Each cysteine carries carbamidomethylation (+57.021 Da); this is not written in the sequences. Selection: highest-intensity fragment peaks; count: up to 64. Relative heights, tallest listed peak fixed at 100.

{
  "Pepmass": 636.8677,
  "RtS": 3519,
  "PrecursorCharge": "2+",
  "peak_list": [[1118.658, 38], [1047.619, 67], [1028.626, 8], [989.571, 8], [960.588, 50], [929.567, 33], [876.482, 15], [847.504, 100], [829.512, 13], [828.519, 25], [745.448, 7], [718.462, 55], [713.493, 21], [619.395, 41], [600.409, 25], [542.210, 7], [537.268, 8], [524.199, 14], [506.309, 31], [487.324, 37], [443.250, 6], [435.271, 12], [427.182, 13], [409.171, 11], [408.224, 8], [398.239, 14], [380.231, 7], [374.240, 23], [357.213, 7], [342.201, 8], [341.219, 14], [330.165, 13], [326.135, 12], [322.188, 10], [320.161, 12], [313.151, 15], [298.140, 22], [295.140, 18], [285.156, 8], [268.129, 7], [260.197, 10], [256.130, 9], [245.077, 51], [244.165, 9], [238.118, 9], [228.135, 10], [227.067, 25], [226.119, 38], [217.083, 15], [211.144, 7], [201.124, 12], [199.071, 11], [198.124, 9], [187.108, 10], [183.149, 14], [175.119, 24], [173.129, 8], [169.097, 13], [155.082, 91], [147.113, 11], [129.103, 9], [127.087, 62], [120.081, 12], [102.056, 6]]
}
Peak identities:
175.119: y1
322.188: y2
435.271: y3
506.309: y4
619.395: y5
718.462: y6
847.504: y7
960.588: y8
1047.619: y9
1118.658: y10
155.082: b2
226.119: b3
313.151: b4
295.140: b4-H2O
408.224: b5-H2O
537.268: b6-H2O
127.087: a2
198.124: a3
285.156: a4
169.097: int PA
173.129: int SL-CO
201.124: int SL
238.118: int PAS-H2O
256.130: int PAS
330.165: int SLE
342.201: int LEV
102.056: imm(E)
120.081: imm(F)
Possible sequences:
1. GPASLEVLALFR [0.99]
Molecular formula: C59H97N15O16
Error: -2.3 ppm
Bonds covered: 10 of 11
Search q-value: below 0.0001
Organism: Frankia alni
Precursor neutral mass: 1271.721 Da

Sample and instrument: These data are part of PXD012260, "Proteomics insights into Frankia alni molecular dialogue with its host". Taxonomy: Frankia alni ACN14a. Conditions of this sample: strain: ACN14a. Digested with trypsin. Data were collected on Q Exactive.